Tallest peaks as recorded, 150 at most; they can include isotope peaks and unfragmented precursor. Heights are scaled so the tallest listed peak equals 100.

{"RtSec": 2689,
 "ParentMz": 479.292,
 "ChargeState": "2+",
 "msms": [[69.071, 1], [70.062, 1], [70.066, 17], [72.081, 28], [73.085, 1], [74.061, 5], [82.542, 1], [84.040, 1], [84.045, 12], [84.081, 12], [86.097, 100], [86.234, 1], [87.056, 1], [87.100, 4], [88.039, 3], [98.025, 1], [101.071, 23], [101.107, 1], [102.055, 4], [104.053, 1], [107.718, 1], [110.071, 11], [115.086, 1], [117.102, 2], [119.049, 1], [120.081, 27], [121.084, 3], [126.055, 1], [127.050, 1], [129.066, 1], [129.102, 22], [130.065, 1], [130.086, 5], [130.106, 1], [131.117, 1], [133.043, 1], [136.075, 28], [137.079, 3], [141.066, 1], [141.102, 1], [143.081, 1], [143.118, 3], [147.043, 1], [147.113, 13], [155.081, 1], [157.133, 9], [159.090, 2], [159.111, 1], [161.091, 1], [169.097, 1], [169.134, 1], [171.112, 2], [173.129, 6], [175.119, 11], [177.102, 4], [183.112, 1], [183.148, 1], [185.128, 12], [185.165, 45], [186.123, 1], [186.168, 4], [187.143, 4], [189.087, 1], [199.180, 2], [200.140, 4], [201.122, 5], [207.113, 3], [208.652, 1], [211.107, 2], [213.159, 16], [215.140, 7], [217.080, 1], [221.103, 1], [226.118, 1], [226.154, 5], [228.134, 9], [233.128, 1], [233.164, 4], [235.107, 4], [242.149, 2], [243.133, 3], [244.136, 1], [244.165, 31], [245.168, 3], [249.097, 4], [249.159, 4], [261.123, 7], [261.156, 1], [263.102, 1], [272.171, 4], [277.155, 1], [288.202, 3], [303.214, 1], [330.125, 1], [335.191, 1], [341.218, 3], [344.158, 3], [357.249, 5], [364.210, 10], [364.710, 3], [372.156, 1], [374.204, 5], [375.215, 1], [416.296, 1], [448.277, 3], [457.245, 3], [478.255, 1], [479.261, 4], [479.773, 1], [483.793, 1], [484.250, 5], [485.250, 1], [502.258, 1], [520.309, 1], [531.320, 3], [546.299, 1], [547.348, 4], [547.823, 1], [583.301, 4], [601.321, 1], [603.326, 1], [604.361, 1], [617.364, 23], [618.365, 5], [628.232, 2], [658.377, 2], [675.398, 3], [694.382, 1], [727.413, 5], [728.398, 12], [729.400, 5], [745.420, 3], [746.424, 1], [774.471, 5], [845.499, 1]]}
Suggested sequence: IVQPYLPK
Certainty: secure
Modified residues: none
Theoretical neutral mass: 956.5695 Da
Matched intensity: 64%
Cleavages seen: 6 of 7
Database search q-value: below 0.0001
Source protein: Uncharacterized protein (107980454, A0A7M7QVB9)
Residues whose order the peaks leave open: I1-V2
Fragment ions:
mz,ion
70.07,immonium P
72.08,immonium V
73.09,immonium V isotope
84.05,immonium Q-NH3
84.08,immonium K-NH3
86.10,immonium L/I
87.10,immonium L/I isotope
101.07,immonium Q
101.11,immonium K
129.10,y1-H2O
130.09,y1-NH3
130.11,y1-H2O isotope
136.08,immonium Y
137.08,immonium Y isotope
147.11,y1
185.17,a2
186.17,a2 isotope
200.14,int(VQ-CO)
213.16,b2
226.12,int(QP)
226.15,y2-H2O
228.13,int(VQ)
233.13,int(PY-CO)
244.17,y2
245.17,y2 isotope
249.16,int(YL-CO)
261.12,int(PY)
277.16,int(YL)
341.22,b3
357.25,y3
374.20,int(PYL)
520.31,y4
617.36,y5
618.37,y5 isotope
728.40,y6-NH3
729.40,y6-NH3 isotope
745.42,y6
746.42,y6 isotope

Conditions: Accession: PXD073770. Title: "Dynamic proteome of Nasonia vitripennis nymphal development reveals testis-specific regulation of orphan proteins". This sample is of Nasonia vitripennis origin. The proteins had been digested by trypsin. Instrument of acquisition: Q Exactive HF.